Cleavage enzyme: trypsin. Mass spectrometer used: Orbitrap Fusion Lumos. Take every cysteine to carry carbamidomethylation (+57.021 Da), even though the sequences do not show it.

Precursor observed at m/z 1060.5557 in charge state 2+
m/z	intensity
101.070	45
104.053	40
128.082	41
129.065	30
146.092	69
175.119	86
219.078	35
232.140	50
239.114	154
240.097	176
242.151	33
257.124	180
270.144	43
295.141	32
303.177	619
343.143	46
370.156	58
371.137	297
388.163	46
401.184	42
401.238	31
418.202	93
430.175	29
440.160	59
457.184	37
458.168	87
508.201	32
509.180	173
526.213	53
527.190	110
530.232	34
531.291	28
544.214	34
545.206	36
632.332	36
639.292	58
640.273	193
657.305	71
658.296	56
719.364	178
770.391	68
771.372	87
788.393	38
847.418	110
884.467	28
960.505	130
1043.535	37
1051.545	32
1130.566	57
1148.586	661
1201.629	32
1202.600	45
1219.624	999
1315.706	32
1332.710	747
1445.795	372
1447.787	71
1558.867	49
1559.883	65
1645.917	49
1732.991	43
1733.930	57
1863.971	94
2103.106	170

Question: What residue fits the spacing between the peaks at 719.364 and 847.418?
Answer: Spacing 128.054 -> glutamine (Q), residue mass 128.059.

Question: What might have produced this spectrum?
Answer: QQMSSLLLASTLQSTLDAGR (99%)

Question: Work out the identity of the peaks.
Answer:
ion	m/z
y12+	1219.62
y13+	1332.71
y11+	1148.59
y3+	303.18
y14+	1445.80
b3-NH3+	371.14
b2+	257.12
y7+	719.36
b2-NH3+	240.10
b2-H2O+	239.11
y9+	960.51
y8+	847.42
y18+	1863.97
y4+	418.20
b7-NH3+	771.37
b4-NH3+	458.17
y1+	175.12
b6-H2O+	657.31
b7-H2O+	770.39
y15+ iso1	1559.88
b3-H2O+	370.16
y11-H2O+	1130.57
y2+	232.14
y15+	1558.87
y16+	1645.92
b3+	388.16
y12-NH3+	1202.60
a1+	101.07
imm M	104.05
b7+	788.39
y10-H2O+	1043.54
b4-H2O+	457.18
b5-NH3+	545.21
y6+	632.33
internal-MS	219.08
b5-H2O+	544.21
internal-LQ	242.15
p-H2O++	1051.55
y12-H2O+	1201.63
internal-SSLL	401.24
internal-AG	129.07
y5+	531.29

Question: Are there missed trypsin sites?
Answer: None.